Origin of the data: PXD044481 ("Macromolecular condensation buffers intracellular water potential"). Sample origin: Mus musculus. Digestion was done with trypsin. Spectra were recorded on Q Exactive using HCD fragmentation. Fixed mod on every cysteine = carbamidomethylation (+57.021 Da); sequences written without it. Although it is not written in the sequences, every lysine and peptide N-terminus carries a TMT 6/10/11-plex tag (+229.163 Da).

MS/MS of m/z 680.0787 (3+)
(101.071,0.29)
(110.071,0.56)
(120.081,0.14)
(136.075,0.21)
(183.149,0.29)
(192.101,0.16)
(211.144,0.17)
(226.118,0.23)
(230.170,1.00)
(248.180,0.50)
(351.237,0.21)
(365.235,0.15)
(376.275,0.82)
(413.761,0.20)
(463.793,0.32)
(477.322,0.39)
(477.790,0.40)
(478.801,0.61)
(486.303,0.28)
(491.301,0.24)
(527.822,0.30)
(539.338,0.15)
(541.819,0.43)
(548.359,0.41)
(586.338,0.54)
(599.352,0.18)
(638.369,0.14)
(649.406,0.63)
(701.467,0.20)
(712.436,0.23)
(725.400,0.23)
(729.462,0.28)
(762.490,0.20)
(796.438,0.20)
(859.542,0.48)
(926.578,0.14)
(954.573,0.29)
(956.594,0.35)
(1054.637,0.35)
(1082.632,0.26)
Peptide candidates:
1) RMVIPQQPPLTATK (near certain, 99%)
PTMs: only the fixed ones
Formula: C86[13C]8H162N22[15N]2O23S
Theoretical neutral mass: 2037.2174 Da
Protein match: Lipoma-preferred partner homolog (Lpp, Q8BFW7)
Protein positions: 164-177
Fragment ions: Q immonium at 101.071 | internal IP-CO at 183.149 | internal IP at 211.144 | internal PQ at 226.118 | cleaved tag at 230.170 | b(4)++ at 365.235 | y(1) at 376.275 | b(5)++ at 413.761 | y(2) at 477.322 | b(6)++ at 477.790 | y(7)++ at 478.801 | b(7)++ at 541.819 | y(3) at 548.359 | b(3)-NH3 at 599.352 | y(4) at 649.406 | a(4) at 701.467 | b(4)-NH3 at 712.436 | b(4) at 729.462 | y(5) at 762.490 | y(6) at 859.542 | a(6) at 926.578 | b(6) at 954.573 | y(7) at 956.594 | a(7) at 1054.637 | b(7) at 1082.632